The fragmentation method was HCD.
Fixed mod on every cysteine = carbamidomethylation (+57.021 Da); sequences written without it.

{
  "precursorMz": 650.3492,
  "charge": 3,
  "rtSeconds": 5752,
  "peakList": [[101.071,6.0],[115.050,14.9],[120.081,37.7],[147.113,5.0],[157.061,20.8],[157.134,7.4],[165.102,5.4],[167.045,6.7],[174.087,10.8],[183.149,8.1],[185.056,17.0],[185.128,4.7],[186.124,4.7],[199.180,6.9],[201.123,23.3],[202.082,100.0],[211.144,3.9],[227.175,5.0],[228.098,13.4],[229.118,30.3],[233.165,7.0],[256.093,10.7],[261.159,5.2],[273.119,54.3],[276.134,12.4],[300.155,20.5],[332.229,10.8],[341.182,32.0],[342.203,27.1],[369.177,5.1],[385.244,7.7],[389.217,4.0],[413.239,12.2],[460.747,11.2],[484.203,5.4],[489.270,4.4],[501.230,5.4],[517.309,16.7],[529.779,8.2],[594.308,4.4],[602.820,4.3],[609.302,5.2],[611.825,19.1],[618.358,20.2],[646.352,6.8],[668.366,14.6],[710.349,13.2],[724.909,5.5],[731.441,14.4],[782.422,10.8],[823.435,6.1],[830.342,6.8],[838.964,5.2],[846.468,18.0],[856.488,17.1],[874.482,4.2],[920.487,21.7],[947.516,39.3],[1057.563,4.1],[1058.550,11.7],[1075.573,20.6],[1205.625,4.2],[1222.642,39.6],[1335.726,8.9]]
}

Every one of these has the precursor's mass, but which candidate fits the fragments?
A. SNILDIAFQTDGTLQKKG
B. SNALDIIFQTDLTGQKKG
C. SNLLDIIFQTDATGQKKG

B (SNALDIIFQTDLTGQKKG). The b and y ion matches total 9 for A, 17 for B and 5 for C.

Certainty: high
Peaks accounted for: [(332.229, "y(3)"), (517.309, "y(5)"), (618.358, "y(6)"), (731.441, "y(7)"), (846.468, "y(8)"), (947.516, "y(9)"), (1075.573, "y(10)"), (1222.642, "y(11)"), (611.825, "y(11)²⁺"), (1335.726, "y(12)"), (668.366, "y(12)²⁺"), (724.909, "y(13)²⁺"), (782.422, "y(14)²⁺"), (838.964, "y(15)²⁺"), (202.082, "b(2)"), (273.119, "b(3)"), (501.230, "b(5)"), (186.124, "y(2)-H2O"), (1057.563, "y(10)-H2O"), (1058.550, "y(10)-NH3"), (529.779, "y(10)-NH3²⁺"), (1205.625, "y(11)-NH3"), (602.820, "y(11)-H2O²⁺"), (185.056, "b(2)-NH3"), (256.093, "b(3)-NH3"), (369.177, "b(4)-NH3"), (484.203, "b(5)-NH3"), (174.087, "a(2)"), (157.134, "internal-AL-CO"), (185.128, "internal-AL"), (199.180, "internal-II-CO"), (201.123, "internal-LD-CO"), (227.175, "internal-II"), (229.118, "internal-LD"), (233.165, "internal-IF-CO"), (261.159, "internal-IF"), (276.134, "internal-FQ"), (300.155, "internal-ALD"), (342.203, "internal-LDI"), (389.217, "internal-IFQ"), (413.239, "internal-ALDI"), (489.270, "internal-DIIF"), (101.071, "imm Q"), (120.081, "imm F")]